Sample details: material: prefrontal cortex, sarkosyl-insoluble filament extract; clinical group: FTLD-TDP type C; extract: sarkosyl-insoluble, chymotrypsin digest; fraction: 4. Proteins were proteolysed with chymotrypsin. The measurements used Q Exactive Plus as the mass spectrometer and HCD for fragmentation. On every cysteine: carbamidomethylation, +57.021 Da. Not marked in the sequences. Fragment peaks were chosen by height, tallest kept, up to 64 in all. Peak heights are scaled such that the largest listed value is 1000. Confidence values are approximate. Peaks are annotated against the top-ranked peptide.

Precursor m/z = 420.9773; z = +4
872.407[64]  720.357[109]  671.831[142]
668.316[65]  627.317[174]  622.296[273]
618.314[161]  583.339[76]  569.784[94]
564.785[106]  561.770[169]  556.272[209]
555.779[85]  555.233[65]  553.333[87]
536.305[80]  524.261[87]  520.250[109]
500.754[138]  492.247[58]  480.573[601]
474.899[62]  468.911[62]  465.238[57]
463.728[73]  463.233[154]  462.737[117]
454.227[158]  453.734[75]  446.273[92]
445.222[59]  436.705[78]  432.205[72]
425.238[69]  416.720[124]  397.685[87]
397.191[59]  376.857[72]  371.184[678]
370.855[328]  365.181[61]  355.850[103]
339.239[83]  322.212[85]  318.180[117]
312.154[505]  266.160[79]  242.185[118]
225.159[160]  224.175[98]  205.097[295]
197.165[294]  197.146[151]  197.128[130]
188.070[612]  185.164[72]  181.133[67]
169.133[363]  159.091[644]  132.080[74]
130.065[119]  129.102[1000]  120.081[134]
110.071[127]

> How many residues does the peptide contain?
Number of residues: 13.

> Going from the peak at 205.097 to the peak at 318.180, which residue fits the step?
Delta = 113.083; match: leucine or isoleucine (L/I) (residue mass 113.084).

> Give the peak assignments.
205.097 -> y(1), 318.180 -> y(2), 446.273 -> y(3), 583.339 -> y(4), 872.407 -> y(6), 436.705 -> y(6)²⁺, 500.754 -> y(7)²⁺, 564.785 -> y(8)²⁺, 376.857 -> y(8)³⁺, 622.296 -> y(9)²⁺, 671.831 -> y(10)²⁺, 720.357 -> y(11)²⁺, 480.573 -> y(11)³⁺, 242.185 -> b(2), 339.239 -> b(3), 553.333 -> b(5), 618.314 -> b(10)²⁺, 555.779 -> y(8)-H2O²⁺, 556.272 -> y(8)-NH3²⁺, 224.175 -> b(2)-H2O, 225.159 -> b(2)-NH3, 322.212 -> b(3)-NH3, 536.305 -> b(5)-NH3, 416.720 -> prec-NH3⁴⁺, 312.154 -> int(PVD), 425.238 -> int(LPVD), 555.233 -> int(KCEH), 110.071 -> immonium H, 159.091 -> immonium W

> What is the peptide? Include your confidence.
KLPVDQKCEHKLW [confident, 99%]

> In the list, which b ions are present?
b2, b3, b5 and b10.

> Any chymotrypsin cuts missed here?
Missed cleavage count: 1; located after L12.

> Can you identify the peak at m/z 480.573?
The identity of the m/z 480.573 peak is y(11)³⁺: the last 11 residues (PVDQKCEHKLW), charge 3+.